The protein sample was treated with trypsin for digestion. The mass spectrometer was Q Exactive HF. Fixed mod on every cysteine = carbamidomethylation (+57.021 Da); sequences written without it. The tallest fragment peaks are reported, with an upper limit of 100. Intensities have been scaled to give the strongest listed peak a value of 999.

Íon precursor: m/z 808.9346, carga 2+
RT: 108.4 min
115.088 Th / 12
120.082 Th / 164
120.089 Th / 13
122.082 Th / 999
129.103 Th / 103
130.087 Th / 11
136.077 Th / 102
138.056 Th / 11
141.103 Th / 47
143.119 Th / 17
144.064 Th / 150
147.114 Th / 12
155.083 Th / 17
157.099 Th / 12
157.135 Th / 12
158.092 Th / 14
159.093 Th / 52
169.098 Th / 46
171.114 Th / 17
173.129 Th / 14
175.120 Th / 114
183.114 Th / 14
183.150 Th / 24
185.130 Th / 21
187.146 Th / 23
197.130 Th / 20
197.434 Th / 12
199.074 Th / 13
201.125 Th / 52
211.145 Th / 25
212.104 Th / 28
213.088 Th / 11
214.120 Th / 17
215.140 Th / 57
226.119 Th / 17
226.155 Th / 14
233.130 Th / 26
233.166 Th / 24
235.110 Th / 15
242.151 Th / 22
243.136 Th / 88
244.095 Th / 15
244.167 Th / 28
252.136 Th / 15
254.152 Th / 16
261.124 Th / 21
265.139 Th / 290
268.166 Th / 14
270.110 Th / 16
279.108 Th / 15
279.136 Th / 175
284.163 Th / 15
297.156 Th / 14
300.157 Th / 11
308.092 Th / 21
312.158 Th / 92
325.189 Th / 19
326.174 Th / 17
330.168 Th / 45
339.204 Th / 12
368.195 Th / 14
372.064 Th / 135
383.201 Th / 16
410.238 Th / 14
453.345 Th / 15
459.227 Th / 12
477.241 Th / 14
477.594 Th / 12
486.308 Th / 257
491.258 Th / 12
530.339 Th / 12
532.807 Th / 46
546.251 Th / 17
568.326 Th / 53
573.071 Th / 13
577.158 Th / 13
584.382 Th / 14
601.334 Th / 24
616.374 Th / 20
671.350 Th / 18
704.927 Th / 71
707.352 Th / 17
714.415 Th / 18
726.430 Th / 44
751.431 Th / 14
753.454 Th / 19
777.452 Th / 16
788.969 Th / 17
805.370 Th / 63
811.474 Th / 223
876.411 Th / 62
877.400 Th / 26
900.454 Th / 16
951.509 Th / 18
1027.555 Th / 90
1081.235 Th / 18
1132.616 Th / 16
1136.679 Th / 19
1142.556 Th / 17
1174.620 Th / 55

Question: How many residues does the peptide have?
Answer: Number of residues: 14.

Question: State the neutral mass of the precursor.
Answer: 1615.855 Da, calculated as (m/z − 1.00728) × 2.

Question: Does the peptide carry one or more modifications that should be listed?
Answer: No.

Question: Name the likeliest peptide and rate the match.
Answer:
1) IESLFSEPLDPLTR - 0.99

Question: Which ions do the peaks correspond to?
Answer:
120.08 → immonium F
158.09 → y1-NH3
175.12 → y1
215.14 → a2
243.14 → b2
312.16 → b3-H2O
326.17 → int. PLD
330.17 → b3
477.24 → int. ESLF
486.31 → y4
601.33 → y5
714.42 → y6
811.47 → y7
1027.56 → y9
1174.62 → y10

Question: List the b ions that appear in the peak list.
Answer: b2 and b3.